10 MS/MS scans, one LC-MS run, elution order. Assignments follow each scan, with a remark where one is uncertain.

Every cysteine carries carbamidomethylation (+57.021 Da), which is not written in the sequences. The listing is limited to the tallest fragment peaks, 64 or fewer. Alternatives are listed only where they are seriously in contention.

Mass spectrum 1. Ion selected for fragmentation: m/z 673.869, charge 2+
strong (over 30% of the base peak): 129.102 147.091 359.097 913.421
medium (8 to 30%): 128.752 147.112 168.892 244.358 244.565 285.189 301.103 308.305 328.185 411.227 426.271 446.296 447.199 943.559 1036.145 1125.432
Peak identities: no ion series assigned
Rank 1: no confident match

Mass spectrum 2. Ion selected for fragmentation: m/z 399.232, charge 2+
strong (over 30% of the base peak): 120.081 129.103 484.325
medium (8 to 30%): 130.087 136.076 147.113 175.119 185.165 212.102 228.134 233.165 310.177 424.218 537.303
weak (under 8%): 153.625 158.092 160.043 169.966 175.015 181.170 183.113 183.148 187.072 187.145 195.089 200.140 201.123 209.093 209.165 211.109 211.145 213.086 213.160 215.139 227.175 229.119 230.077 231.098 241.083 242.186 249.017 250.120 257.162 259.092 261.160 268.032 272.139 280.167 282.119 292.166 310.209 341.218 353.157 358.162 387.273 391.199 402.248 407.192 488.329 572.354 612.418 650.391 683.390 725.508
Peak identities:
147.11  y1
261.16  y3
424.22  y4
227.18  b2
537.30  b4
129.10  y1-H2O
130.09  y1-NH3
407.19  y4-NH3
209.17  b2-H2O
120.08  F immonium
136.08  Y immonium
Rank 1: LLFYGGK
Confidence in the match: outside chance

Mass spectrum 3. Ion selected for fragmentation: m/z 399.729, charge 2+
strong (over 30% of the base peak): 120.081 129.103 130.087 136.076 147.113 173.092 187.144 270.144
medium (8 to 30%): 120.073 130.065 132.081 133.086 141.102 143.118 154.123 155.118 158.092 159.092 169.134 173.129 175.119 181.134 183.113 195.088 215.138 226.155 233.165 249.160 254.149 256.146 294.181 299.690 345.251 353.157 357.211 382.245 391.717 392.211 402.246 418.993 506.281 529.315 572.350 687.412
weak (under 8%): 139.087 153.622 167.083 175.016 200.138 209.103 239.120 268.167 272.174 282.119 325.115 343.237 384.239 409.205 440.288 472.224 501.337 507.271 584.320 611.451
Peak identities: no ion series assigned
Rank 1: not identified

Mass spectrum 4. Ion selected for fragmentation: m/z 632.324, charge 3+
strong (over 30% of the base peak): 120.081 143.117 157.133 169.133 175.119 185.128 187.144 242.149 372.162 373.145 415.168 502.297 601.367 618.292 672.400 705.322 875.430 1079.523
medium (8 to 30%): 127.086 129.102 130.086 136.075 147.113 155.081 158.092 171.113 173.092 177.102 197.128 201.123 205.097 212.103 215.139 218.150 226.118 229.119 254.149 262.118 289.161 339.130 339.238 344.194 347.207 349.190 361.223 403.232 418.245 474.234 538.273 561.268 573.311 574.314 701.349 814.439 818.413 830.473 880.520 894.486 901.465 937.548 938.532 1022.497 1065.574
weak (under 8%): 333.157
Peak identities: no ion series assigned
Rank 1: no peptide assigned

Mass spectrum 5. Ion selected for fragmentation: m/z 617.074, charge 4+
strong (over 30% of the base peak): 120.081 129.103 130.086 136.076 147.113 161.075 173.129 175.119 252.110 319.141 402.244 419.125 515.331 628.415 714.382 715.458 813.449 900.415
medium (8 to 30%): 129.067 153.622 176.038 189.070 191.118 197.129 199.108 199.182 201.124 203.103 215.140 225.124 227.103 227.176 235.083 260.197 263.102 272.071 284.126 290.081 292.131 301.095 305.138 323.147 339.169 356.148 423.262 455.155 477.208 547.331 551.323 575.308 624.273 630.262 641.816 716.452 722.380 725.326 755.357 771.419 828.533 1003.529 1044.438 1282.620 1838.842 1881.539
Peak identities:
175.12  y1
402.24  y3
515.33  y4
628.42  y5
828.53  y7
252.11  b2
323.15  b3
630.26  b6
1282.62  b12
641.82  b12++
235.08  b2-NH3
305.14  b3-H2O
284.13  internal-PAD
356.15  internal-PEE
136.08  Y immonium
Rank 1: NHASGYIQKPADPEELSLLINR
Confidence in the match: probable
Modified residues: none
Elemental formula: C108H173N31O35
Calculated monoisotopic mass: 2464.2710 Da
Intensity explained: 29%

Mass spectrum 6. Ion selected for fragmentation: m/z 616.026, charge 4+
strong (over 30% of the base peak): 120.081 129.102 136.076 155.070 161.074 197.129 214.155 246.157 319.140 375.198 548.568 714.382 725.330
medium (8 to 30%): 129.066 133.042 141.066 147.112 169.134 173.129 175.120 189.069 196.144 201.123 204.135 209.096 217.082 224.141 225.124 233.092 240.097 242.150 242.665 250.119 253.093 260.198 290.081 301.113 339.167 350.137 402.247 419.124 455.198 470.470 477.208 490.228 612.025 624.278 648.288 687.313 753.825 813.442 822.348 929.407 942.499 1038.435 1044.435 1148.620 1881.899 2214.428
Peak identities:
175.12  y1
246.16  y2
375.20  y3
490.23  y4
753.83  y12++
822.35  y13++
548.57  y13+++
648.29  y16+++
242.15  b2
1044.44  y17-H2O++
224.14  b2-H2O
225.12  b2-NH3
339.17  b3-NH3
687.31  b6-H2O
214.16  a2
350.14  internal-YDA
133.04  C(cam) immonium
136.08  Y immonium
Rank 1: QLNYDAIHDTVHEM(ox)CKDEAR
Confidence in the match: favoured
Competing matches: QLNYDAIHDTVH(ox)EMCKDEAR (outside chance)
Too few site-determining ions to place the modification firmly.

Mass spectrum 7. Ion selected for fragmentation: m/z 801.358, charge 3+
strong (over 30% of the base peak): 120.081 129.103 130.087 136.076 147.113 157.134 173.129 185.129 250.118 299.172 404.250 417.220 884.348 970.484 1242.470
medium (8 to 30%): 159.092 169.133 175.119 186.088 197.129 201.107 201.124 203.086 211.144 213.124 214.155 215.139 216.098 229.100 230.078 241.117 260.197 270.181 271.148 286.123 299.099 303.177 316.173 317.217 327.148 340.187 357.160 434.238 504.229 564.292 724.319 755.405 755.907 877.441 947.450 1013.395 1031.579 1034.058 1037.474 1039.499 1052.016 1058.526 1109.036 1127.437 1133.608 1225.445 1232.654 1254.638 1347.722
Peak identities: no ion series assigned
Rank 1: no confident match

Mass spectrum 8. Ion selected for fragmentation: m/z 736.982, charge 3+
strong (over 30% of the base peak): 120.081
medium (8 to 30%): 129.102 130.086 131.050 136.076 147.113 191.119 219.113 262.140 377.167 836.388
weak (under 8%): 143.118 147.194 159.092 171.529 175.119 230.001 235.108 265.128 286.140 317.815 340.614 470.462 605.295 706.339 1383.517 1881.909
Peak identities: no ion series assigned
Rank 1: no peptide assigned

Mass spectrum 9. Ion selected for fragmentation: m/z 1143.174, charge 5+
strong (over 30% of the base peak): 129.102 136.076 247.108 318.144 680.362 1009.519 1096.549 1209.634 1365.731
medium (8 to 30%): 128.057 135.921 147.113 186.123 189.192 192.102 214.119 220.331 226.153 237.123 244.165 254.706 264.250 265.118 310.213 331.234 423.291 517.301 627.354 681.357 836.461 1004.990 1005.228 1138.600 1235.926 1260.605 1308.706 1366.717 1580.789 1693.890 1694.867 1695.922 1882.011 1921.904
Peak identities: no ion series assigned
Rank 1: unassigned

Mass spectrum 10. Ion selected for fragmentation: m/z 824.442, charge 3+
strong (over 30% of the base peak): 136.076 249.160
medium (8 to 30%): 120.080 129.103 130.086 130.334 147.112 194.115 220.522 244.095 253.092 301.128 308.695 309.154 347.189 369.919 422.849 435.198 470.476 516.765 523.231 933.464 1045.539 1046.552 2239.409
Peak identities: no ion series assigned
Rank 1: none found

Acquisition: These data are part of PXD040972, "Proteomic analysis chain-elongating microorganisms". Sample details: organism: Clostridium kluyveri-dominated enrichment culture; material: cell pellet; medium: mineral medium. The peptides result from digestion with trypsin. Instrument used: Q Exactive. Fragmentation used: HCD.